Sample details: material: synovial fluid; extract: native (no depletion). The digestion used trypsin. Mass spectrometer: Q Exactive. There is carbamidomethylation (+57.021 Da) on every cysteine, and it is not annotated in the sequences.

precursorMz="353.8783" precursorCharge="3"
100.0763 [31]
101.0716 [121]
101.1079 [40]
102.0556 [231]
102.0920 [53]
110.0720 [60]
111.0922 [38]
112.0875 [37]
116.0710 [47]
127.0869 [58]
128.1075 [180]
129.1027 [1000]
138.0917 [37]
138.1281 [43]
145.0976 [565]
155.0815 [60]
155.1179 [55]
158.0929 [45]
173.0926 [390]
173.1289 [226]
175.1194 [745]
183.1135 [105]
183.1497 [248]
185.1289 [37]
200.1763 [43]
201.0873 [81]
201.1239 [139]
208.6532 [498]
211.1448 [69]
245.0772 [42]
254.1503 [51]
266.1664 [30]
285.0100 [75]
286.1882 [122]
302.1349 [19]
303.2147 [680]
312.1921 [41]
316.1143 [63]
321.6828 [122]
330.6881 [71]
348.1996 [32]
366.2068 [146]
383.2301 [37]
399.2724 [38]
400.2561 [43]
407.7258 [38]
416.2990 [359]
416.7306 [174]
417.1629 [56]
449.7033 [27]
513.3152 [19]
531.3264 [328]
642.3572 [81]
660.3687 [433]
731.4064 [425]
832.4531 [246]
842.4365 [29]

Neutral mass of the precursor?
1058.613 Da, which is the difference m/z − 1.00728 multiplied by 3.

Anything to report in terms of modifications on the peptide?
No reportable modification.

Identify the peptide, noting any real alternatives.
KVTAEDLKR, probability 0.99

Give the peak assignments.
- a1+, 101.1079
- imm. E, 102.0556
- imm. R-NH3, 112.0875
- internal-TA-CO, 145.0976
- internal-TA-H2O, 155.0815
- y1-NH3+, 158.0929
- internal-TA, 173.0926
- internal-VT-CO, 173.1289
- y1+, 175.1194
- internal-VT-H2O, 183.1135
- a2+, 200.1763
- internal-AE, 201.0873
- internal-VT, 201.1239
- y3++, 208.6532
- b2-NH3+, 211.1448
- internal-ED, 245.0772
- y4++, 266.1664
- y2-NH3+, 286.1882
- internal-TAE, 302.1349
- y2+, 303.2147
- b3-NH3+, 312.1921
- internal-AED, 316.1143
- y5-H2O++, 321.6828
- y5++, 330.6881
- precursor-NH3+++, 348.1996
- y6++, 366.2068
- b4-NH3+, 383.2301
- y3-NH3+, 399.2724
- b4+, 400.2561
- y7-H2O++, 407.7258
- y3+, 416.2990
- y7++, 416.7306
- internal-TAED, 417.1629
- y4-H2O+, 513.3152
- y4+, 531.3264
- y5-H2O+, 642.3572
- y5+, 660.3687
- y6+, 731.4064
- y7+, 832.4531